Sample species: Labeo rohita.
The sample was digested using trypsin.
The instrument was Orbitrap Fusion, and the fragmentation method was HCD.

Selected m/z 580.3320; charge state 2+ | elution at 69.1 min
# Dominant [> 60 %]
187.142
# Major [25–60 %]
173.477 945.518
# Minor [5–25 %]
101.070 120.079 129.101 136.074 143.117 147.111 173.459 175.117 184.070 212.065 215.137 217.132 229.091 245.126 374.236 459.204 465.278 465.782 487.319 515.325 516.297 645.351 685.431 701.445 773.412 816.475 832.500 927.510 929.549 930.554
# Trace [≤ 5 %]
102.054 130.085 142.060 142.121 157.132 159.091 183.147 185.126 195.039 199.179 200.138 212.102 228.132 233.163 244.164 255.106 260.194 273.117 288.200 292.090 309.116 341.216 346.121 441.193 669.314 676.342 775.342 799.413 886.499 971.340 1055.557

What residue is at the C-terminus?
Lysine (K)

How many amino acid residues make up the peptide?
10 residues.

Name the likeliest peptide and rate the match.
1) TIEDTLINIK (firm, 99%)

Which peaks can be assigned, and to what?
102.054 is imm. E | 129.101 is y1-H2O | 130.085 is y1-NH3 | 147.111 is y1 | 187.142 is a2 | 215.137 is b2 | 260.194 is y2 | 341.216 is LIN internal | 346.121 is EDT internal | 374.236 is y3 | 441.193 is b4-H2O | 459.204 is b4 | 487.319 is y4 | 701.445 is y6 | 816.475 is y7 | 927.510 is y8-H2O | 945.518 is y8

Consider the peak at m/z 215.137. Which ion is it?
What appears at m/z 215.137 is b2, namely the first 2 residues (TI), charge 1+.

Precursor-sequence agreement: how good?
Theoretical m/z = 580.3321, thus error = -0.1 ppm.

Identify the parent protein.
Secreted frizzled-related protein 2 (ROHU_037275, A0A498M3U2), residues 561 to 570 (other genes whose proteins hold it: 2).